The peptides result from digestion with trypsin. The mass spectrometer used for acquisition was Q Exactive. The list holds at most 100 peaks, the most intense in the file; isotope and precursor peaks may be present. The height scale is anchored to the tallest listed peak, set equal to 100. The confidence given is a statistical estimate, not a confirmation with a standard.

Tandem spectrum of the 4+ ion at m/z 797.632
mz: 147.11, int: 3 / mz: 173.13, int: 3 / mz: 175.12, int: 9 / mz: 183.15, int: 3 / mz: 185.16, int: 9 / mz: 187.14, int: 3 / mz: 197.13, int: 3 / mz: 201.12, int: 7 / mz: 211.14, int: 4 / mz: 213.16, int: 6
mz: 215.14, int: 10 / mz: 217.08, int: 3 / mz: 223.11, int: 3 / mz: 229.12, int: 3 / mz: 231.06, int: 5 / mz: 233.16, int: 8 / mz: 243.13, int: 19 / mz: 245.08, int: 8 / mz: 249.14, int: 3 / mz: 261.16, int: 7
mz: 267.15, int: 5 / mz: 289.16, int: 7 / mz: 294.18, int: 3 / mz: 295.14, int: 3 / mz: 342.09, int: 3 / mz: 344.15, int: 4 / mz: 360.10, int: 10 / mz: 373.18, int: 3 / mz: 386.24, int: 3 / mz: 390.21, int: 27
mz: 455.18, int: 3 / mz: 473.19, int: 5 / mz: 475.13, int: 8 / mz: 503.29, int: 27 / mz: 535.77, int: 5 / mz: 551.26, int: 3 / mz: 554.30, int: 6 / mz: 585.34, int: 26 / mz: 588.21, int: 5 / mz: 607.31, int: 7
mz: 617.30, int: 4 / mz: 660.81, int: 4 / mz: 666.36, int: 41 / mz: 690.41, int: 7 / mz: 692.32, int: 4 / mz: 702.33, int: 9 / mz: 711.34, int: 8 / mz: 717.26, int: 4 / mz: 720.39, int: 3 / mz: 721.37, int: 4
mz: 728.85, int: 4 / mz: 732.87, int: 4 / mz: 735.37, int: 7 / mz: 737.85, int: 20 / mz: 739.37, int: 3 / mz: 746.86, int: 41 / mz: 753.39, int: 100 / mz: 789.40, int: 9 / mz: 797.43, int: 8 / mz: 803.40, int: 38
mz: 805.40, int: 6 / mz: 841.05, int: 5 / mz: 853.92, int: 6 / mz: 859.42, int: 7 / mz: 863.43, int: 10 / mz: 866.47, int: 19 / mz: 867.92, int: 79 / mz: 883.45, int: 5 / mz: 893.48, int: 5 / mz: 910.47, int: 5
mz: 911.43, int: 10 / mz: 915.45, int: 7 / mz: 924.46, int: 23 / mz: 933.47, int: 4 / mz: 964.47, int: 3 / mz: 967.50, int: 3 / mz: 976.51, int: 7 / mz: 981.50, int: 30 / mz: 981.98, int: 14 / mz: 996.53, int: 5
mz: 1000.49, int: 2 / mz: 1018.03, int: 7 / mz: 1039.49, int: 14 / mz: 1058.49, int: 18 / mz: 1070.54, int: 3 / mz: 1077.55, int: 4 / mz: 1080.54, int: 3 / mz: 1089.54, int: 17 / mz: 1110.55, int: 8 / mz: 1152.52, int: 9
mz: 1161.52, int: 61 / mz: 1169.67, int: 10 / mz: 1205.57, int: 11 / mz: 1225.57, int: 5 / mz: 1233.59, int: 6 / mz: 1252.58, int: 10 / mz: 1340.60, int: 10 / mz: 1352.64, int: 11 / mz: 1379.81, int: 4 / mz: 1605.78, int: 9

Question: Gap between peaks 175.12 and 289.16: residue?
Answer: They sit 114.04 apart, and that matches asparagine (N) (residue mass 114.04).

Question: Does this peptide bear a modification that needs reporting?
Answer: Nope.

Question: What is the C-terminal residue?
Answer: Arginine (R).

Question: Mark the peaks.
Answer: 173.13 (internal IS-28), 175.12 (y1), 187.14 (internal LT-28), 197.13 (internal LT-18), 201.12 (internal IS), 215.14 (internal LT), 217.08 (internal DE-28), 229.12 (internal ID), 231.06 (internal DD), 243.13 (internal IE), 245.08 (internal DE), 289.16 (y2), 342.09 (internal DDE-18), 344.15 (internal IDD), 360.10 (internal DDE), 373.18 (b3-18), 390.21 (y3), 473.19 (internal EIDD), 475.13 (internal DDED), 503.29 (y4), 535.77 (b9^2), 617.30 (b10^2), 660.81 (b11^2), 666.36 (y5), 692.32 (b6), 702.33 (b12-18^2), 711.34 (b12^2), 735.37 (y6-18), 737.85 (b13-18^2), 746.86 (b13^2), 753.39 (y6), 803.40 (b14^2), 805.40 (b7), 859.42 (b15-17^2), 866.47 (y7), 867.92 (b15^2), 915.45 (b8-18), 924.46 (b16^2), 933.47 (b8), 964.47 (y8-17), 981.50 (y8), 981.98 (b17^2), 1039.49 (b18^2), 1070.54 (b9), 1110.55 (y9), 1152.52 (b20-18^2), 1161.52 (b20^2), 1225.57 (y10), 1233.59 (b10), 1252.58 (b22-18^2), 1340.60 (y11), 1605.78 (b14)

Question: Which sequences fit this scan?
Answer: KDFETAIQHYSTAIEIDDEDISYLTNR (almost certain, 99%)

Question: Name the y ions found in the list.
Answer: y1, y2, y3, y4, y5, y6, y7, y8, y9, y10 and y11.

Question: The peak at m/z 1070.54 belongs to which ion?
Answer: Peak at m/z 1070.54, assigned b9: the first 9 residues (KDFETAIQH), charge 1+.

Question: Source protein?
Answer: Hsp70-Hsp90 organizing protein 1 (HOP1, Q9LNB6), residues 258 to 284 (shared; other genes: 1).